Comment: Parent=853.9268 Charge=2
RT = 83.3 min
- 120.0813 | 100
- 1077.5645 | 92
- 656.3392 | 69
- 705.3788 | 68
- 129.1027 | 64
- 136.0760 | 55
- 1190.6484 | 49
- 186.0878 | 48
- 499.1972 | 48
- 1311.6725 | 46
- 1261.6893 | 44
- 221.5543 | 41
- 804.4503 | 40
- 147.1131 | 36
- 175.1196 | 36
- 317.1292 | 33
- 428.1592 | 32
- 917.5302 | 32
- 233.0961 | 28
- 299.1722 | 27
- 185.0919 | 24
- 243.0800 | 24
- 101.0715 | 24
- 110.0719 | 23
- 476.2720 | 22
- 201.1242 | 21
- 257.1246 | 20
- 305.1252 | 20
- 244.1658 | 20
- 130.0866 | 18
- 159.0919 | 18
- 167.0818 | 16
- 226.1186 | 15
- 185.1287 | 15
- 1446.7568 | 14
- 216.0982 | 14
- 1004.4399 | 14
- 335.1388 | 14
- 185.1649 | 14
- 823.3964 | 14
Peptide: EMGQALC(+57.02)LVTQSLEK
Match confidence: 99%
Calculated mass: 1705.8379 Da; Mass error: +0.7 ppm; Backbone bonds with an ion: 9 of 14; Species: Homo sapiens; Measured neutral mass: 1705.839 Da; Order taken from the database: E1-M2, G3-Q4, T10-Q11, S12-E14
Peaks accounted for:
m/z 147.1131: y1
m/z 476.2720: y4
m/z 705.3788: y6
m/z 804.4503: y7
m/z 917.5302: y8
m/z 1077.5645: y9
m/z 1190.6484: y10
m/z 1261.6893: y11
m/z 1446.7568: y13
m/z 129.1027: y1-H2O
m/z 130.0866: y1-NH3
m/z 243.0800: b2-H2O
m/z 428.1592: b4-H2O
m/z 499.1972: b5-H2O
m/z 233.0961: a2
m/z 185.1287: int. AL
m/z 186.0878: int. GQ
m/z 201.1242: int. VT
m/z 216.0982: int. QS
m/z 257.1246: int. GQA
m/z 317.1292: int. MGQ
m/z 101.0715: immonium Q

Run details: The sample derives from Homo sapiens. The sample: material: kidney tissue; method: LC-MS/MS, Q Exactive HF. The digesting enzyme was trypsin. Method used for fragmentation: HCD.